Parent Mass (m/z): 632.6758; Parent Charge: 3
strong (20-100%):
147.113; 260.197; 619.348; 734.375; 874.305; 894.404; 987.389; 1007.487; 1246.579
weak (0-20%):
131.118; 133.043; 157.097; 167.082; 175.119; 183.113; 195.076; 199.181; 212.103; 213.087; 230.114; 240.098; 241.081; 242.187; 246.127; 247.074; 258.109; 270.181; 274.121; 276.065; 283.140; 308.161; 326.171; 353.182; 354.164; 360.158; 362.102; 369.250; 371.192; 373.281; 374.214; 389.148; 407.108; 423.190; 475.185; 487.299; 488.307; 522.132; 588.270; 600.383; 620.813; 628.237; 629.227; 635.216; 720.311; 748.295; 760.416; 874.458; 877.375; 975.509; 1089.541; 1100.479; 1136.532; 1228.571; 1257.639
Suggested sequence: (carb)-ILVVGNPANTNC(cam)LIAQR [toss-up, 40%] / something unlisted [toss-up, 60%]
Fragment matches: Imm-C(cam) = 133.043; b1+ = 157.097; y1+ = 175.119; a2+ = 242.187; b2+ = 270.181; b3+ = 369.250; y3+ = 374.214; y4+ = 487.299; y5+ = 600.383; y11-NH3++ = 620.813; y6+ = 760.416; y7+ = 874.458; y8+ = 975.509; y9+ = 1089.541; y11+ = 1257.639

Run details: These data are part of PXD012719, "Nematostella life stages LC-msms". Sample origin: Nematostella vectensis. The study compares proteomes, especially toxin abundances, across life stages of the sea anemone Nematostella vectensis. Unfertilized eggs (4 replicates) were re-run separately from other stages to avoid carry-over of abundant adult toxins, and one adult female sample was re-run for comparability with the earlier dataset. Protease used: trypsin. Which instrument? Q Exactive. Fragments with a clear isotope pattern were recalculated as singly charged ions.